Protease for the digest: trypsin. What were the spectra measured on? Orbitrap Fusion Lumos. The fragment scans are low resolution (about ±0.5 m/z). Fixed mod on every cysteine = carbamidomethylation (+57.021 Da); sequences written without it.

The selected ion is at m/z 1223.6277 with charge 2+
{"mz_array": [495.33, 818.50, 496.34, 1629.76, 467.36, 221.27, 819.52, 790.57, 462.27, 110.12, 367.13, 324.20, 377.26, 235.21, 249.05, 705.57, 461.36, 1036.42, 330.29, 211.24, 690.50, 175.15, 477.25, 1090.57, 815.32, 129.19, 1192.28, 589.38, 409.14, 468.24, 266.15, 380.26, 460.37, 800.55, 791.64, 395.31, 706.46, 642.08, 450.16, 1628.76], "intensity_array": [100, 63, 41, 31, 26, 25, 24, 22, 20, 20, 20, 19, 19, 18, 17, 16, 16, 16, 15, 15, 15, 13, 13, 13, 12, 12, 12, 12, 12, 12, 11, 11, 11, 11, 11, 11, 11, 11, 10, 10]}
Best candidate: KTQHPLLPGAIAEFNQYEFSR, probable
Calculated monoisotopic mass: 2445.2441 Da
Cleavages seen: 6 of 20
Explained peaks: 175.15 -> y1, 409.14 -> y3, 1090.57 -> y8, 1628.76 -> y14, 495.33 -> b4, 705.57 -> b6, 818.50 -> b7, 477.25 -> b4-H2O, 800.55 -> b7-H2O, 330.29 -> a3, 467.36 -> a4, 790.57 -> a7, 110.12 -> Imm-H, 496.34 -> b4 M+1, 819.52 -> b7 M+1